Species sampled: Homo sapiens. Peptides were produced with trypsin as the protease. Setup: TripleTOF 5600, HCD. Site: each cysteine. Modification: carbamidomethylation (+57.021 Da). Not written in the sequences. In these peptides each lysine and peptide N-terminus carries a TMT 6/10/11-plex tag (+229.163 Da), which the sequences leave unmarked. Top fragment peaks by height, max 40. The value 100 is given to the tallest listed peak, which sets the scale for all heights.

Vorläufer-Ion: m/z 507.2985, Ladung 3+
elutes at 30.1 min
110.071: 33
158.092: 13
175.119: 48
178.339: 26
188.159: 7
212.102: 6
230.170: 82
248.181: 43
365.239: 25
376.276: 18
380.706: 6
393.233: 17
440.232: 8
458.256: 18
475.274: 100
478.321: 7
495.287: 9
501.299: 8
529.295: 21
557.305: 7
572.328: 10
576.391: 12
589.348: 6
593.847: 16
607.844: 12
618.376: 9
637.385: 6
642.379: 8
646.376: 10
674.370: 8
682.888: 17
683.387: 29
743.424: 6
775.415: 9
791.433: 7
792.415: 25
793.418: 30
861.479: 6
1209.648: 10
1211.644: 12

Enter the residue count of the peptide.
9 residues in total.

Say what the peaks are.
y1+ +R at 175.119; b2+ +NN at 458.256; b3+ +A at 529.295; b4+ +I at 642.379; b5+ +T at 743.424; y1-NH3+ at 158.092; y5-NH3+ at 861.479; parent-H2O+++ at 501.299; intact tag at 230.170

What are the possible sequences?
NNAITMNKR
Probability: 99%
Lower-ranked matches: none in contention

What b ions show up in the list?
b2, b3, b4 and b5.

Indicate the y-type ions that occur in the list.
y1.

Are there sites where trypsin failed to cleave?
Total missed: 1 (after K8).

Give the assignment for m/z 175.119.
m/z 175.119 represents y1+, namely the last residue (R), charge 1+.